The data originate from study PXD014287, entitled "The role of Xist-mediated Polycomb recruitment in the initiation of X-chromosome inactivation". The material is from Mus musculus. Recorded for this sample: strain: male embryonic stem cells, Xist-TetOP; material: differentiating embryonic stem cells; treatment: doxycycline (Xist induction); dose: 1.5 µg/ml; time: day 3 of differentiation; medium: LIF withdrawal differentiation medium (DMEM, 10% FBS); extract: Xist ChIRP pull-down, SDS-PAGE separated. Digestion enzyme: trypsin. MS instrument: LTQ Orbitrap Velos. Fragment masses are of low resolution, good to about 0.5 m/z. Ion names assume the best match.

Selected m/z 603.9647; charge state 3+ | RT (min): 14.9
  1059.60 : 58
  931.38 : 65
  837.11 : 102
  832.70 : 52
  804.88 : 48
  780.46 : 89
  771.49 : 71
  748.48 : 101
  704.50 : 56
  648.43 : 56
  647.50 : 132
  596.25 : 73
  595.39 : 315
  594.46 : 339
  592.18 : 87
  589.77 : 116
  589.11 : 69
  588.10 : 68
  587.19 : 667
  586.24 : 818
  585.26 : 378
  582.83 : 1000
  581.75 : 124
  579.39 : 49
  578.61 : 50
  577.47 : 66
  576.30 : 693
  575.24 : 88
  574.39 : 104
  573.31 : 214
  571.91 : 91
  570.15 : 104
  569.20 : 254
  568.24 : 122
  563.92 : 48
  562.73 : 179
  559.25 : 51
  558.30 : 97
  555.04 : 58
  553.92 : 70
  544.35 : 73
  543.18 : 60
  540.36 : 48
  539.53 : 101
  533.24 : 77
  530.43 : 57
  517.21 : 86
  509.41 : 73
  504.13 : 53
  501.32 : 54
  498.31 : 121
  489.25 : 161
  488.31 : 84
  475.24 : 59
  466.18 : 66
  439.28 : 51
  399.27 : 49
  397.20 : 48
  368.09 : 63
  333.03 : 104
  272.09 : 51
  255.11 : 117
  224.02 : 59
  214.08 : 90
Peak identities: {"573.31": "y(5)", "509.41": "y(9)^2", "647.50": "y(11)^2 +M[+15.9949]E", "780.46": "y(13)^2 +EH", "837.11": "y(14)^2 +I", "558.30": "y(14)^3", "517.21": "b(4)", "397.20": "b(6)^2 +M[+15.9949]E", "562.73": "b(9)^2 +SDE", "704.50": "b(12)^2 +LGL", "489.25": "b(8)-18^2 or a(4)", "498.31": "b(8)^2 or y(4)-18", "574.39": "y(5) 13C"}
Sequences that fit:
* HIEHM[+15.9949]ESDELGLQKK (prob. 90%)
PTMs: oxidation on M5 | Theoretical neutral mass: 1808.8727 Da | Share of listed intensity explained: 16% | Cleavages seen: 7 of 14 | Source protein: E3 ubiquitin-protein ligase BRE1B (Rnf40, Q3U319) | Precursor neutral mass: 1808.872 Da | Order not shown by the fragments: E3-H4, M5-E6, S7-E9, G11-L12, Q13-K15